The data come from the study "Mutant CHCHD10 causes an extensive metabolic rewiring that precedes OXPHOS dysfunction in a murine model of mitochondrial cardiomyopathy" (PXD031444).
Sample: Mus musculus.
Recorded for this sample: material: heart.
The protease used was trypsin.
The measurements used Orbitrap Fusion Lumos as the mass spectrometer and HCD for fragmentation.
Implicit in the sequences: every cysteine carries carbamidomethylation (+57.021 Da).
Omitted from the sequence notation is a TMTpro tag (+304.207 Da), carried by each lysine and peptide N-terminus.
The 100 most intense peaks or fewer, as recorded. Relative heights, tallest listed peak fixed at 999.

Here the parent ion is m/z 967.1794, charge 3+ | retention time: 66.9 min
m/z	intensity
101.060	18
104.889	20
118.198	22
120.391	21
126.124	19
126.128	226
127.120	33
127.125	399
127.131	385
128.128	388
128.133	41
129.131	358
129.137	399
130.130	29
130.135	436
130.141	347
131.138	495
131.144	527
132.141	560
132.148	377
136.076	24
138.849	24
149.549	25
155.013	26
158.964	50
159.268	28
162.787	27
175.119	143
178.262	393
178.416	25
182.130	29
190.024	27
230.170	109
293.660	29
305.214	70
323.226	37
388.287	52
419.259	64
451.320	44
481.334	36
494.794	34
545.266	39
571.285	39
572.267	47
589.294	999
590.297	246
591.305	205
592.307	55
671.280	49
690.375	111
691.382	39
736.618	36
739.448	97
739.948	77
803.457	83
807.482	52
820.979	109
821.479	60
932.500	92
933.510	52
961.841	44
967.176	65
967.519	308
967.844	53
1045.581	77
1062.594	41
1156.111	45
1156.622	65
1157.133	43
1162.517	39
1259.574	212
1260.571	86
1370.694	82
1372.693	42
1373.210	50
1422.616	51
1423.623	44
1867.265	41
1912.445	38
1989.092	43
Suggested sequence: NGDVIELKYPLNCADPTSER (high)
Modified residues: only the fixed ones
Precursor error: +4.2 ppm
Matched intensity: 78%
Cleavages seen: 10 of 19
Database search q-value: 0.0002
Species: Mus musculus
Peak assignments: [(589.29, "y5+"), (132.14, "reporter ion"), (131.14, "reporter ion"), (131.14, "reporter ion"), (130.14, "reporter ion"), (127.13, "reporter ion"), (129.14, "reporter ion"), (128.13, "reporter ion"), (127.13, "reporter ion"), (132.15, "reporter ion"), (129.13, "reporter ion"), (130.14, "reporter ion"), (590.30, "y5+ iso1"), (126.13, "reporter ion"), (1259.57, "y11+"), (175.12, "y1+"), (690.38, "b4+"), (820.98, "b9++"), (739.45, "b8++"), (932.50, "b6+"), (1260.57, "y11+ iso1"), (803.46, "b5+"), (1045.58, "b7+"), (739.95, "b8++ iso1"), (305.21, "intact tag"), (1156.62, "b15++ iso1"), (967.18, "prec+++"), (419.26, "b1+"), (821.48, "b9++ iso1"), (933.51, "b6+ iso1"), (671.28, "internal-PLNCAD"), (572.27, "y5-NH3+"), (1156.11, "b15++"), (1157.13, "b15++ iso2"), (128.13, "reporter ion"), (571.29, "y5-H2O+"), (1162.52, "y10+"), (691.38, "b4+ iso1"), (127.12, "reporter ion"), (130.13, "reporter ion"), (136.08, "imm(Y)"), (126.12, "reporter ion")]